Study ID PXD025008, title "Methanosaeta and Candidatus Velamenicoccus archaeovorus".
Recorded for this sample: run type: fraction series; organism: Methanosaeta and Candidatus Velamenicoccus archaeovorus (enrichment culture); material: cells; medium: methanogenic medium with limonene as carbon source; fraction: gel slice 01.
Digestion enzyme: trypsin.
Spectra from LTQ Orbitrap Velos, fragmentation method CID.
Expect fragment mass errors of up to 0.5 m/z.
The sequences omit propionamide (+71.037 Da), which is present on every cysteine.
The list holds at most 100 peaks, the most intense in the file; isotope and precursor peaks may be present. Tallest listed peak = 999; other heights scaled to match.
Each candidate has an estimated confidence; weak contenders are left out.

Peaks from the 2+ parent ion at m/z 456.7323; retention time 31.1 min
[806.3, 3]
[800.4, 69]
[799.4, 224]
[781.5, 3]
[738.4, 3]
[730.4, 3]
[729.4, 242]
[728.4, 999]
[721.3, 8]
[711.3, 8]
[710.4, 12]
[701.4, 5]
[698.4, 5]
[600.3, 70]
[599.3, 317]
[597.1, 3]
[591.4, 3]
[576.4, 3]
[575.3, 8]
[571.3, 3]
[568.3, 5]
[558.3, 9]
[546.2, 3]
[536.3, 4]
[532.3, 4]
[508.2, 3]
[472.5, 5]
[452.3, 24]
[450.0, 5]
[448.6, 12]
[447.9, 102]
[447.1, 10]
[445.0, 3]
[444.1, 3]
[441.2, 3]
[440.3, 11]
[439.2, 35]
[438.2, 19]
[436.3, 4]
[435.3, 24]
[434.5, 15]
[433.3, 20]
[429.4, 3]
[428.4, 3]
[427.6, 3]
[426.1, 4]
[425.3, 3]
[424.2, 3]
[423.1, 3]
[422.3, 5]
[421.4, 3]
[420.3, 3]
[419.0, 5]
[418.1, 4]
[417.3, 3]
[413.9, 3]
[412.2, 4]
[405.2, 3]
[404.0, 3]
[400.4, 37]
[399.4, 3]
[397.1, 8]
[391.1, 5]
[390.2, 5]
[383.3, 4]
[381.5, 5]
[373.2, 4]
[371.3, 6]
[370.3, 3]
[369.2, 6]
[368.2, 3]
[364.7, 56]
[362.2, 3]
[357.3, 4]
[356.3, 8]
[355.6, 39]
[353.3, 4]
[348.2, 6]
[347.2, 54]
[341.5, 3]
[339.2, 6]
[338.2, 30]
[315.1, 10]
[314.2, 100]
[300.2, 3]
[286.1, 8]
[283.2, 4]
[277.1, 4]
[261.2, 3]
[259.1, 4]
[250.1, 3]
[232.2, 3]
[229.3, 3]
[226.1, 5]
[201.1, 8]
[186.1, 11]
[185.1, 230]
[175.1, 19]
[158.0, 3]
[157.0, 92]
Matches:
- IAEFNYR (confident)
Modified residues: none
Molecular formula: C42H61N11O12
Error: -0.1 ppm
Backbone bonds with an ion: 5 of 6
Neutral mass: 911.450 Da
Residues whose order the peaks leave open: Y6-R7
Matched peaks: 157.0 is a2 or y1-H2O, 185.1 is b2, 314.2 is b3, 338.2 is y2, 355.6 is y5-H2O++, 364.7 is y5++, 400.4 is y6++, 433.3 is a4, 435.3 is y3-NH3, 436.3 is y3-NH3 M+1, 447.9 is precursor-H2O++, 452.3 is y3, 599.3 is y4, 600.3 is y4 M+1, 728.4 is y5, 729.4 is y5 M+1, 799.4 is y6, 800.4 is y6 M+1